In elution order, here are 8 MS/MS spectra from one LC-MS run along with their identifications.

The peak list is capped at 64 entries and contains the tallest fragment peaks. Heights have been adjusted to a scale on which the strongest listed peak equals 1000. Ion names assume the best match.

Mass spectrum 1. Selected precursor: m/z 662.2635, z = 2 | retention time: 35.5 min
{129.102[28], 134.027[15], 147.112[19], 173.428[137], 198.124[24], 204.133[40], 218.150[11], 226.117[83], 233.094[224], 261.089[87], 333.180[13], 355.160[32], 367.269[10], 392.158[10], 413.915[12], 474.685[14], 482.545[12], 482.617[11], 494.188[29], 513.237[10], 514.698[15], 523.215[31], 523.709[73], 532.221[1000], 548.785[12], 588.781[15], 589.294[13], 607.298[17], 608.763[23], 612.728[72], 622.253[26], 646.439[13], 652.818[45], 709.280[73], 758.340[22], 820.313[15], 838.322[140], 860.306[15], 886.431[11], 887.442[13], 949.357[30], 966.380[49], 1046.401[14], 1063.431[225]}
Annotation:
129.102	y1-18
147.112	y1
198.124	int(PQ-28)
204.133	y2
226.117	int(PQ)
233.094	a2
261.089	b2
333.180	y3
355.160	int(PQE)
474.685	y8-18^2
494.188	y4
523.215	y9-18^2
523.709	y9-17^2
532.221	y9^2
612.728	y10^2
622.253	y5
709.280	y6
820.313	y7-18
838.322	y7
949.357	y8-17
966.380	y8
1046.401	y9-17
1063.431	y9
Best candidate: VC[+58.0055]PQESQC[+58.0055]EGK (0.90)
Precursor neutral mass: 1322.512 Da

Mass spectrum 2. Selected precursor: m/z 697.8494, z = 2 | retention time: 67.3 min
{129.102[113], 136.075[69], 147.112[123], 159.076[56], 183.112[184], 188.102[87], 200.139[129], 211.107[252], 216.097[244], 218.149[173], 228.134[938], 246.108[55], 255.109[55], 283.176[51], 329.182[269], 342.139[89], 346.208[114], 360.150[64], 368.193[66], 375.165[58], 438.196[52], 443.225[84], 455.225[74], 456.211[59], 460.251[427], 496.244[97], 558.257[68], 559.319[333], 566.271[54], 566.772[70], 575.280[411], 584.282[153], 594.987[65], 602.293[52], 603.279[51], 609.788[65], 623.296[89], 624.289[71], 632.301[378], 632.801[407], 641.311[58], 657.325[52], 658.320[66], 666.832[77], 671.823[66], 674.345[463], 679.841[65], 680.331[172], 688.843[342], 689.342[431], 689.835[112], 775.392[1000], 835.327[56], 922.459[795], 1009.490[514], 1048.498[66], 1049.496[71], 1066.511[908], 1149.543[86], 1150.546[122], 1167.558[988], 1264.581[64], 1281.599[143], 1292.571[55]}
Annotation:
129.102	y1-18
147.112	y1
159.076	int(TG)
188.102	int(NT-28)
200.139	a2
211.107	b2-17
216.097	int(NT)
218.149	y2
228.134	b2
246.108	int(TGS)
329.182	b3
346.208	y3
360.150	int(NTGS)
368.193	b4-18
443.225	y4-17
455.225	b5-18
456.211	b5-17
460.251	y4
496.244	y9-18^2
559.319	y5
575.280	y11-18^2
584.282	y11^2
602.293	b6-18
603.279	b6-17
632.301	y12-18^2
632.801	y12-17^2
641.311	y12^2
657.325	y6-17
674.345	y6
688.843	parent-18^2
689.342	parent-17^2
775.392	y7
922.459	y8
1009.490	y9
1048.498	y10-18
1049.496	b10
1066.511	y10
1149.543	y11-18
1150.546	y11-17
1167.558	y11
1264.581	y12-17
1281.599	y12
Best candidate: INTGSFTDVNQAK (0.99)
Formula: C59H95N17O22 | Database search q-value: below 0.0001 | Precursor neutral mass: 1393.684 Da

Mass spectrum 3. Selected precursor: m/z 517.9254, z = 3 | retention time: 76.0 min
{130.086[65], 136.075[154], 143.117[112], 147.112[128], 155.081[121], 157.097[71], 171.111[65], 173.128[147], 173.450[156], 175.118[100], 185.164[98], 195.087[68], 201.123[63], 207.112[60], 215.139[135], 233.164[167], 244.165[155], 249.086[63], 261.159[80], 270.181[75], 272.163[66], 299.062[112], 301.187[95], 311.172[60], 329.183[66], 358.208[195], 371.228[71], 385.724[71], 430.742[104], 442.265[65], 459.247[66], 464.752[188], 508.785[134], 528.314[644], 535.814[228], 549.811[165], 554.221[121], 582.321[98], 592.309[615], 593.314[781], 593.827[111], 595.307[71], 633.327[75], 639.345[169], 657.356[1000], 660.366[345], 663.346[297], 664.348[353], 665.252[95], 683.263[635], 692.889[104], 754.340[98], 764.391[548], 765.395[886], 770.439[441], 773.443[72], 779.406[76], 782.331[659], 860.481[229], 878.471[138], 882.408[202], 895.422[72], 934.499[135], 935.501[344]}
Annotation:
130.086	y1-17
147.112	y1
195.087	b2
244.165	y2
301.187	y3
329.183	y7^2
358.208	y4
385.724	y8^2
528.314	y6
554.221	b5
639.345	y7-18
657.356	y7
665.252	b6-18
683.263	b6
754.340	a7
770.439	y8
782.331	b7
895.422	b8
Best candidate: GHTEEEVIEGLGGPK (0.99)
Formula: C66H106N18O25 | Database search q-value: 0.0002 | Precursor neutral mass: 1550.754 Da

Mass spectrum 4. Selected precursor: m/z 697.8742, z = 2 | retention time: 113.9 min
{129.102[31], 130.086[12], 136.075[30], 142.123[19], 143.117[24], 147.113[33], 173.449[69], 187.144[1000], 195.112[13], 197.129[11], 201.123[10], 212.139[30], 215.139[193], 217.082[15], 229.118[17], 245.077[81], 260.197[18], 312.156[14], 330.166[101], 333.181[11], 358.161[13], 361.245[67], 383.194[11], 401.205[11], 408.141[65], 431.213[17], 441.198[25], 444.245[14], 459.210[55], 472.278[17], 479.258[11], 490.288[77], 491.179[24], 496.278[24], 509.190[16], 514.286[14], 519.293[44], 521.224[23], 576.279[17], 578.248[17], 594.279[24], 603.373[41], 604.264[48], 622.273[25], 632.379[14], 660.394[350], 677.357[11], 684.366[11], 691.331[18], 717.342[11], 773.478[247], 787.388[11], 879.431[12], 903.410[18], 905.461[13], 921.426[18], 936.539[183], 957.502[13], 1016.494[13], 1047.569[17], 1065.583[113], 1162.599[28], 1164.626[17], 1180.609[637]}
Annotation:
129.102	y1-18
130.086	y1-17
136.075	imm. Y
147.113	y1
187.144	a2
197.129	b2-18
201.123	int(ID-28)
215.139	b2
217.082	int(DE-28)
229.118	int(ID)
245.077	int(DE)
260.197	y2
312.156	b3-18
330.166	b3
358.161	int(IDE)
361.245	y3
401.205	int(GLET)
408.141	int(DEY)
431.213	a4
441.198	b4-18
459.210	b4
472.278	y4-18
490.288	y4
521.224	int(IDEY)
594.279	a5
603.373	y5
604.264	b5-18
622.273	b5
660.394	y6
717.342	b6-18
773.478	y7
905.461	b8
936.539	y8
1016.494	b9-18
1047.569	y9-18
1065.583	y9
1162.599	y10-18
1180.609	y10
Best candidate: TIDEYLGLETLK (0.99)
Formula: C63H103N13O22 | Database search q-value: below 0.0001 | Precursor neutral mass: 1393.734 Da

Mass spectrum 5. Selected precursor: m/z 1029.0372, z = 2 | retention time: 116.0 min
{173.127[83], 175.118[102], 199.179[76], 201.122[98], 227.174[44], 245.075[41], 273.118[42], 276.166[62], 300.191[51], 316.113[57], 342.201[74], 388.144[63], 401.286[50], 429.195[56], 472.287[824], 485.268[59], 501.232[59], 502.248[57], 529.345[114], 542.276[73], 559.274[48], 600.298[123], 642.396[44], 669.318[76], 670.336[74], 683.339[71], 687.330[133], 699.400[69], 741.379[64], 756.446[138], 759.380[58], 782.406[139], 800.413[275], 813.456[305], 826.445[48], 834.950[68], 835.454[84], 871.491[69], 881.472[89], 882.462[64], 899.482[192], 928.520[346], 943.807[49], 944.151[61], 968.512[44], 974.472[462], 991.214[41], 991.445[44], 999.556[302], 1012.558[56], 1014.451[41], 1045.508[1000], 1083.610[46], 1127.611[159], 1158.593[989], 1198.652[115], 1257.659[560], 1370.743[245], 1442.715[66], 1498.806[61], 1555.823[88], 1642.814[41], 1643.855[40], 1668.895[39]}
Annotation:
173.127	a2
175.118	y1
201.122	b2
273.118	int(SGQ)
276.166	y2
300.191	b3
388.144	int(DSGQ)
472.287	y4
502.248	b5
559.274	b6
642.396	y6
669.318	b7-18
687.330	b7
782.406	b8-18
800.413	b8
813.456	y9
871.491	a9
881.472	b9-18
882.462	b9-17
899.482	b9
974.472	y10
1012.558	b10
1045.508	y11
1083.610	b11
1158.593	y12
1257.659	y13
1370.743	y14
1498.806	y15
1555.823	y16
Best candidate: SLVDSGQLVIAC[+58.0055]GGGGIPVTR (0.90)
Precursor neutral mass: 2056.060 Da

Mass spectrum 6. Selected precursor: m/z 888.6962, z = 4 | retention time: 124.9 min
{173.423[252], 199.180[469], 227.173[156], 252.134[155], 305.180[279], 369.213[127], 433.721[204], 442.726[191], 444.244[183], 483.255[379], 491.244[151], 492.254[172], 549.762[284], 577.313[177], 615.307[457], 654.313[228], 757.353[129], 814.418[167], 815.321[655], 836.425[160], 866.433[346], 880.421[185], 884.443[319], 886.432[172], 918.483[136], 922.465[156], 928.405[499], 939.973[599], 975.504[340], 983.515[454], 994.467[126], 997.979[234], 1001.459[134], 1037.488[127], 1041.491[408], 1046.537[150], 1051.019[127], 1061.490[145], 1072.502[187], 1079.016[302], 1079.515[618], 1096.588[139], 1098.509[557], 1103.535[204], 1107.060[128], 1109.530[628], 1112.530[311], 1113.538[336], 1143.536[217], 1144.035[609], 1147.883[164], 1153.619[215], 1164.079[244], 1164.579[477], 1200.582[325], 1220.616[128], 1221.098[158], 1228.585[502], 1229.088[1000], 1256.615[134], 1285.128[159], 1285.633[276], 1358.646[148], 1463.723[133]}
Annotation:
199.180	int(LI-28)
227.173	int(LI)
305.180	y3
369.213	int(PATV)
433.721	b9-18^2
442.726	b9^2
483.255	b10-18^2
491.244	y5
492.254	b10^2
577.313	b12^2
615.307	b6
654.313	y6
815.321	y7
866.433	b9-18
884.443	b9
928.405	y8
939.973	y17^2
983.515	b10
1041.491	y9
1079.016	y19^2
1079.515	y19^2 iso1
1096.588	b11
1107.060	b21^2
1112.530	y10
1113.538	y10 iso1
1143.536	y20^2
1153.619	b12
1164.079	b22^2
1164.579	b22^2 iso1
1220.616	b23^2
1228.585	y22^2
1229.088	y22^2 iso1
1285.128	y23^2
1285.633	y23^2 iso1
Best candidate: NSKDGIPATVIGIEYDPNRTANIALIC[+58.0055]YADGTK (0.90)
Precursor neutral mass: 3550.756 Da

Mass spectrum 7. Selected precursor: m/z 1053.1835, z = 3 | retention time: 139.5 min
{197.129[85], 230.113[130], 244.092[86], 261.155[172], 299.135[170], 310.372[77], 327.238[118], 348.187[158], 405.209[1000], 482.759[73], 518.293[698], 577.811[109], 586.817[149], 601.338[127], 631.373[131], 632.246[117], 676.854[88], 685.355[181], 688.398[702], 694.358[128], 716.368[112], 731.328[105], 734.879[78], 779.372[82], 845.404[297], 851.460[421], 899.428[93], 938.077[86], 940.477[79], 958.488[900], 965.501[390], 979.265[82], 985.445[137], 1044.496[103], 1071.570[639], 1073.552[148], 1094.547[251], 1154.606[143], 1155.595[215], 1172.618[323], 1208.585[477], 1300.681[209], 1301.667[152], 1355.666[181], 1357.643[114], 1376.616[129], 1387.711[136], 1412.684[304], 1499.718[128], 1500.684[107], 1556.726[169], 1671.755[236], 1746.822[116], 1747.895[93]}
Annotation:
230.113	int(TQ)
244.092	int(NE)
261.155	y2
327.238	b3
348.187	y3
405.209	y4
518.293	y5
577.811	b10-18^2
586.817	b10^2
601.338	b5
631.373	y6
685.355	b12-18^2
688.398	y7
694.358	b12^2
716.368	b6
734.879	b13-18^2
845.404	b7
851.460	y8
940.477	b8-18
958.488	b8
965.501	y9
1071.570	b9
1094.547	y10
1154.606	b10-18
1155.595	b10-17
1172.618	b10
1208.585	y11
1300.681	b11
1355.666	y12
1387.711	b12
1412.684	y13
1499.718	y14
1556.726	y15
1671.755	y16
Best candidate: KVVC[+58.0055]LDEILTQSVDGSGFNENYGLLGSNK (0.90)
Precursor neutral mass: 3156.529 Da

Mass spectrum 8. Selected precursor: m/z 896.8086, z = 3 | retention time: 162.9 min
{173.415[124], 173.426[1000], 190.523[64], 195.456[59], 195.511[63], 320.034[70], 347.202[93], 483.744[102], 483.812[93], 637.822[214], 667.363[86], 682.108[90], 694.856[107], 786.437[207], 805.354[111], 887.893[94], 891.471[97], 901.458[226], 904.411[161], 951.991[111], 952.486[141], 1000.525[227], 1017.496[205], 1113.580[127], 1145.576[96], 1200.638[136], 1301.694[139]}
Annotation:
637.822	b11^2
786.437	y8
805.354	b7
901.458	y9
904.411	b8
951.991	b17^2
952.486	b17^2 iso1
1000.525	y10
1017.496	b9
1145.576	b10
1200.638	y12
1301.694	y13
Best candidate: EGRDFAEVIKEITSIVDGPISGEVK (0.90)
Formula: C118H194N30O41 | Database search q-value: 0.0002 | Precursor neutral mass: 2687.404 Da

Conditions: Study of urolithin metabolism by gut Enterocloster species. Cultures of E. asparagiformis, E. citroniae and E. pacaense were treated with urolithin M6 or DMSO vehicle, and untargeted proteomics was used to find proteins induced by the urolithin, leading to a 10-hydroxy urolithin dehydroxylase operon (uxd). Sample details: material: cell lysate; treatment: vehicle (DMSO); time: 4 h. The digest was prepared with trypsin. Acquisition was done on Orbitrap Fusion.